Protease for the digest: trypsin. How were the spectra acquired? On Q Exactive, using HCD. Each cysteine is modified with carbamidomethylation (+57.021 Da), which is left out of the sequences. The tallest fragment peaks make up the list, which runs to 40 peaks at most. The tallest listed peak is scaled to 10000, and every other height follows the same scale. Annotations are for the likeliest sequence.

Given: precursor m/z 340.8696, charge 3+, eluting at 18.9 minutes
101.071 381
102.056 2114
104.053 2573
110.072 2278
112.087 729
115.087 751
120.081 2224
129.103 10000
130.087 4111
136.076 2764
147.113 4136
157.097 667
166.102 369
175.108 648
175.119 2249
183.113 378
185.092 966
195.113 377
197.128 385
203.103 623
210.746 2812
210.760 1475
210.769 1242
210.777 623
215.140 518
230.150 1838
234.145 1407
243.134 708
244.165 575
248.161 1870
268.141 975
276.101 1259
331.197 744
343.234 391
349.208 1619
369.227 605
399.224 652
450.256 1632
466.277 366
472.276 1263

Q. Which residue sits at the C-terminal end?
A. Lysine (K)

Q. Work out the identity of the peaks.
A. 147.11 = y1+ | 248.16 = y2+ | 349.21 = y3+ | 175.11 = y3++ | 450.26 = y4+ | 230.15 = b2+ | 343.23 = b3+ | 472.28 = b4+ | 129.10 = y1-H2O+ | 130.09 = y1-NH3+ | 331.20 = y3-H2O+ | 166.10 = y3-H2O++ | 102.06 = Imm-E

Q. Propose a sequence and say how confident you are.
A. TKIEVTTTK
Probability correct: 99%

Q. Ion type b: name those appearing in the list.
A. b2, b3 and b4.

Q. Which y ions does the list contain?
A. y1, y2, y3 and y4.